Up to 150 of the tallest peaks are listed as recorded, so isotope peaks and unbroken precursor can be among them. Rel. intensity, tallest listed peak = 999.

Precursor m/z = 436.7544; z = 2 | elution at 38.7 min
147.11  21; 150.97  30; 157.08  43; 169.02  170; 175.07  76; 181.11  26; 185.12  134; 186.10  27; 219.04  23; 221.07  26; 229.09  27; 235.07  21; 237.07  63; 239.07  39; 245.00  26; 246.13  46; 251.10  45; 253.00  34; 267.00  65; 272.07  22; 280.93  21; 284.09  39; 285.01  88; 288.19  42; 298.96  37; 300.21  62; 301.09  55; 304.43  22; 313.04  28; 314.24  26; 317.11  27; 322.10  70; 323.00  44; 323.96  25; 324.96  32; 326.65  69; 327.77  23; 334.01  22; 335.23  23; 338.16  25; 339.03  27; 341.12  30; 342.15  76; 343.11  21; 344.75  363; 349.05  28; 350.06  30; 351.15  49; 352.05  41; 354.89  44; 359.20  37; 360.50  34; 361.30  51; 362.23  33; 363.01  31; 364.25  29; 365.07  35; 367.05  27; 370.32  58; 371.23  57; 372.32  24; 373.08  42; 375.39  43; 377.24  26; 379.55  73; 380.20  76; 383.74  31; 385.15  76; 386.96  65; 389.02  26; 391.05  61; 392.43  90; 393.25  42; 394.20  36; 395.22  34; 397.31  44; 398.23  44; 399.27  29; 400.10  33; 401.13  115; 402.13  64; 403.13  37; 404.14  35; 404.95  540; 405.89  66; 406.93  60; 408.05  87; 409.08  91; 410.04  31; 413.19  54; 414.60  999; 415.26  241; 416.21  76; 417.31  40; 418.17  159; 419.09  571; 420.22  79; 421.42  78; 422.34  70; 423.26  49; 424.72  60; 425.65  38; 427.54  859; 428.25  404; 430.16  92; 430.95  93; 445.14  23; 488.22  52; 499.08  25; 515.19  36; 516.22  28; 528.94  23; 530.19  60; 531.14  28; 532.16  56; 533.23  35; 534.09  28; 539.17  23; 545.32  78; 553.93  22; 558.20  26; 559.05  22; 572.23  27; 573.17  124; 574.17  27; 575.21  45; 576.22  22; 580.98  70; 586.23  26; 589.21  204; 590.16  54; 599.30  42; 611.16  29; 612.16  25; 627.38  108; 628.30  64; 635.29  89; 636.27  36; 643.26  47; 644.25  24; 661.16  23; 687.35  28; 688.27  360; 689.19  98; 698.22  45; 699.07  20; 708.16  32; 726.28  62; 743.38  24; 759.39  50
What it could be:
1) LAVGM[Oxidation]PIR	very high, 99%
Backbone bonds with an ion: 6 of 7 | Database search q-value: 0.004 | Source protein: Lipophilic envelope-spanning tunnel protein B (letB, P76272) | Protein positions: 647-654 | Species: Escherichia coli | Observed mass: 871.494 Da
Ion assignments:
  175.07 y1
  185.12 b2
  284.09 b3
  288.19 y2
  341.12 b4
  344.75 y6^2+
  385.15 y3
  427.54 parent-18^2+
  488.22 b5
  589.21 y5
  590.16 y5 isotope
  688.27 y6
  689.19 y6 isotope

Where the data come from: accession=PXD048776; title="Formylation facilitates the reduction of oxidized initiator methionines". This sample is of Escherichia coli origin. The sample: method: C18 nanoLC, Orbitrap Fusion Lumos, positive mode, DDA CID. The enzyme used for digestion was trypsin. Fragmented using CID. Fragments were measured at unit resolution, so match them within 0.5 m/z.